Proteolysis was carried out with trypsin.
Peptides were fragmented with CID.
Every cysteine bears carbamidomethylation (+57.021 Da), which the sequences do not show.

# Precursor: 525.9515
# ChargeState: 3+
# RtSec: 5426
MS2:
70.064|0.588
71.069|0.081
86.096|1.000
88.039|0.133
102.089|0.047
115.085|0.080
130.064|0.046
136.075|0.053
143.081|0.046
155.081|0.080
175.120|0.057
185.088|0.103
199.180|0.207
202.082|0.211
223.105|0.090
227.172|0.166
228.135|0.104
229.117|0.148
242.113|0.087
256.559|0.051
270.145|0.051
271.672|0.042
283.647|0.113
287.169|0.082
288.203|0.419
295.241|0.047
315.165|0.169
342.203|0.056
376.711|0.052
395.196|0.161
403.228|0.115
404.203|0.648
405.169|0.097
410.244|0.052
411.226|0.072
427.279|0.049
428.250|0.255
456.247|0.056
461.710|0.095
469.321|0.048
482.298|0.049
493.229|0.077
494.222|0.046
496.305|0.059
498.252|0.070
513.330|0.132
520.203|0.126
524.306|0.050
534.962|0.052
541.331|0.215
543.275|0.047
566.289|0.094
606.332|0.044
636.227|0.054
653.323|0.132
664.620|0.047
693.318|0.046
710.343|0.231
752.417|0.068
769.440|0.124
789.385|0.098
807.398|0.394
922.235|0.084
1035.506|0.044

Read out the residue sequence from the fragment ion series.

The precursor at m/z 525.9515 with charge 3+ has a neutral mass of 1574.833 Da.

y series read C-terminus first; origin at water plus a proton (19.018):
y1 175.120: +156.102 = R
y2 288.203: +113.083 = L/I
y3 403.228: +115.025 = D
y4 566.289: +163.061 = Y
y5 653.323: +87.034 = S
y6 710.343: +57.020 = G
y7 807.398: +97.055 = P
y9 1035.506: +228.108 = a gap that may be D + L/I, or E + V, or M + P (this step gives no order)
From the last y ion to the whole peptide (MH+): 540.33 = a stretch that the mass alone does not identify

Reading the b ions from the N-terminus, with a proton (1.007) as the start:
b2 227.172: +226.165 = possibly L/I + L/I
b4 428.250: +201.078 = a gap that may be N + S (this step gives no order)
b5 541.331: +113.081 = L/I
b7 769.440: +228.109 = a gap that may be D + L/I, or E + V, or M + P (this step gives no order)

From these steps alone: [gap 226.165][gap 201.078]L[gap 228.109]PGSYDLR. L is written for L/I.

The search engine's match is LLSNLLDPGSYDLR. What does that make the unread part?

LL weighs 226.168, for the gap of 226.165.
SN weighs 201.075, for the gap of 201.078.
LD weighs 228.111, for the gap of 228.109.
Total: 1574.830 Da calculated, 1574.833 Da from the precursor.

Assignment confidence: confident
Annotated peaks: imm L/I = 86.096, y7^2 = 404.203, imm P = 70.064, y2 = 288.203, y7 = 807.398, b4 = 428.250, y6 = 710.343, b5 = 541.331, int. SN = 202.082, a2 = 199.180, int. LSN = 315.165, b2 = 227.172, y7-H2O^2 = 395.196, int. LD = 229.117, imm D = 88.039, y5 = 653.323, int. PGSYD = 520.203, b7 = 769.440, y3 = 403.228, y4^2 = 283.647, int. NL = 228.135, y7-H2O = 789.385, y8^2 = 461.710, y4 = 566.289, int. PGS = 242.113, imm P M+1 = 71.069, int. PG = 155.081, b4-NH3 = 411.226, b7-NH3 = 752.417, y1 = 175.120, int. LLD = 342.203, imm Y = 136.075, b4-H2O = 410.244, b5-NH3 = 524.306, y6-NH3 = 693.318, y9 = 1035.506